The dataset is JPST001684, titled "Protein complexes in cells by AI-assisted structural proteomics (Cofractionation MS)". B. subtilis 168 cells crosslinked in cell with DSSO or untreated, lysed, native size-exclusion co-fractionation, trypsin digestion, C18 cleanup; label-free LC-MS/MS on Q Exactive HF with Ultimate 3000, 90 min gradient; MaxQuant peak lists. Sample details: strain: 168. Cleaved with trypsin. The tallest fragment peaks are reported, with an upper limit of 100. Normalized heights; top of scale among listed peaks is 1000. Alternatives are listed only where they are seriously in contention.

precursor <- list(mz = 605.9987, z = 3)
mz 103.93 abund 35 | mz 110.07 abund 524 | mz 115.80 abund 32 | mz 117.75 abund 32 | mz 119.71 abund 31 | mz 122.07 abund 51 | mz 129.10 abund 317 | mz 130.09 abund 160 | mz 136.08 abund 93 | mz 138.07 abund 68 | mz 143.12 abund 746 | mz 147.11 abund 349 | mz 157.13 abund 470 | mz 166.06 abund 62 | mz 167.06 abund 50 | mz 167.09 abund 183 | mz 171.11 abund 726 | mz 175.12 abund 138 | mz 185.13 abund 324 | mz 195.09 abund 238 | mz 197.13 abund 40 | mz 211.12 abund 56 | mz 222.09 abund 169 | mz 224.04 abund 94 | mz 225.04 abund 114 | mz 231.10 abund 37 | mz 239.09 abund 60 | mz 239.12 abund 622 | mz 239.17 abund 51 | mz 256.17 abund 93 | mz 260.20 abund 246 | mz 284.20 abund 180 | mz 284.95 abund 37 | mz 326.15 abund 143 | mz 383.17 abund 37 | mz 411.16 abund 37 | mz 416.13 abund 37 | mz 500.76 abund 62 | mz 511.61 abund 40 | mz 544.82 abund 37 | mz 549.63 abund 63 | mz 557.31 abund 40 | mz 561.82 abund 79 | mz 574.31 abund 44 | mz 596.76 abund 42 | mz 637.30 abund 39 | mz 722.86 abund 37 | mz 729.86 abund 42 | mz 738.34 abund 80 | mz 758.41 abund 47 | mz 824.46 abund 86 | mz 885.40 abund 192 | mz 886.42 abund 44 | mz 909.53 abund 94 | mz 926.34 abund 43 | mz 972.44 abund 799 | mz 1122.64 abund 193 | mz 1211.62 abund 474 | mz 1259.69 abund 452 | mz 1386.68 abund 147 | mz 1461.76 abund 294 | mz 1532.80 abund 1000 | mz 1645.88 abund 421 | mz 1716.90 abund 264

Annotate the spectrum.
y1 +K 147.11, y2 +I 260.20, y7 909.53, y10 +GGV 1122.64, y10 2+ 561.82, y11 +H 1259.69, y13 +SD 1461.76, y14 +A 1532.80, y14 3+ 511.61, y15 +I 1645.88, y16 +A 1716.90, b2 +VA 171.11, b3 +I 284.20, y1-H2O 129.10, y1-NH3 130.09, y13-NH3 2+ 722.86, a2 143.12, int. AI-CO 157.13, int. HG-CO 167.09, int. AI 185.13, int. HG 195.09, int. AIA 256.17, int. ASDH 411.16, immonium H 110.07

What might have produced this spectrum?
{"VAIASDHGGVHIRNEIK": 0.99}